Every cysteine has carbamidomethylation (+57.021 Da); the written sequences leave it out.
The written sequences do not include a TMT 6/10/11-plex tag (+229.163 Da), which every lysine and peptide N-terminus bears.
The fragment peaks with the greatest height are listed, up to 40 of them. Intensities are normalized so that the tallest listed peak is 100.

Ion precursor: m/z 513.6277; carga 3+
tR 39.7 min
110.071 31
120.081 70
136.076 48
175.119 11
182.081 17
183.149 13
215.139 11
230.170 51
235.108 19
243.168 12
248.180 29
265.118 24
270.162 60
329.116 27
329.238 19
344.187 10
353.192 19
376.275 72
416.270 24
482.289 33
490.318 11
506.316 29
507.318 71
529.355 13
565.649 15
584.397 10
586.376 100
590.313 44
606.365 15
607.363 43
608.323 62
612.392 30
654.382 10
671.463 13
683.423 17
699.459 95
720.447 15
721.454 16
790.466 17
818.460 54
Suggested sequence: VSPVASN(+0.98)FMK
ID confidence: 0.95
Modifications: deamidation on N7; Molecular formula: C64[13C]8H117N13[15N]2O19S; Cleavages seen: 7 of 9; Protein: ATP synthase subunit delta (atpH, A0ABX6NIG0); Position in protein: 73-82; Protein's organism: Oceanidesulfovibrio marinus; Measured neutral mass: 1537.861 Da
Peak labels:
ion	m/z
y1	376.275
y2	507.318
F immonium	120.081
intact tag	230.170
b4	612.392
b2	416.270
b1	329.238
b5	683.423
a4	584.397
y3	654.382

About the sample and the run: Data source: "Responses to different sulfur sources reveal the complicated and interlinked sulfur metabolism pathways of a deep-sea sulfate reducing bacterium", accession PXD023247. The sample comes from Oceanidesulfovibrio marinus. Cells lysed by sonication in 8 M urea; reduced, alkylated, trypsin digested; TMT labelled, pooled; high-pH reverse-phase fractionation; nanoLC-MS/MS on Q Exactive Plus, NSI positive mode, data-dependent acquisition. Digest: trypsin. Spectra were acquired by HCD fragmentation; the instrument was Q Exactive Plus.